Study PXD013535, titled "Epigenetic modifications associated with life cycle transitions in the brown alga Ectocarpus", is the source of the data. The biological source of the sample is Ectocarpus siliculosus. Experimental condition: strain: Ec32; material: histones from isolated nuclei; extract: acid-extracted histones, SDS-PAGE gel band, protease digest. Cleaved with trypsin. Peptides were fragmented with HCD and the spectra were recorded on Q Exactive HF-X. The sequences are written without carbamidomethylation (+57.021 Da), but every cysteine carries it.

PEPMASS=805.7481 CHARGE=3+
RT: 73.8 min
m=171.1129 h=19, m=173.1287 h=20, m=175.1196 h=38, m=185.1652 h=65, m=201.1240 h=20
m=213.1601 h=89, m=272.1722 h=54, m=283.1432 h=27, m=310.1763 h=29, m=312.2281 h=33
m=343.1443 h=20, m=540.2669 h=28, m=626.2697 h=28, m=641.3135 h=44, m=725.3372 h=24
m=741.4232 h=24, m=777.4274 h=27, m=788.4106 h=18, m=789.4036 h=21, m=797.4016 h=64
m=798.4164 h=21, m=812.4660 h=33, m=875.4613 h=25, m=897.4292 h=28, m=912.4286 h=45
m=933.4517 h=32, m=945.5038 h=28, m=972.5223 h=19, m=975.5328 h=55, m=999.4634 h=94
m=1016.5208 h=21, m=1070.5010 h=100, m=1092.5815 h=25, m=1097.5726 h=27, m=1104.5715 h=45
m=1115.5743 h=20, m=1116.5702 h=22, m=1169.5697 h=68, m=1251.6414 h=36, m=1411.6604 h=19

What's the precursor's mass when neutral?
In daltons, 2414.222, from (m/z − 1.00728) × 3.

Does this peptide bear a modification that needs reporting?
None to report.

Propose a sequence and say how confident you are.
IVVFTQGAESTIVASDGVTTEYK
Match probability: 0.99

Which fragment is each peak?
310.1763 is y2, 540.2669 is y4, 641.3135 is y5, 797.4016 is y7, 912.4286 is y8, 999.4634 is y9, 1070.5010 is y10, 1169.5697 is y11, 213.1601 is b2, 312.2281 is b3, 945.5038 is b9, 1115.5743 is b11-18, 185.1652 is a2, 171.1129 is int VA, 173.1287 is int VT-28, 201.1240 is int VT, 1116.5702 is b11-18+i

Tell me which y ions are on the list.
y2, y4, y5, y7, y8, y9, y10 and y11.

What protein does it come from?
Adenosine kinase (Esi_0003_0176, D7FW16), residues 258 to 280.

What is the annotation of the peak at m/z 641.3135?
The ion observed at m/z 641.3135 is y5. It represents the last 5 residues (TTEYK), charge 1+.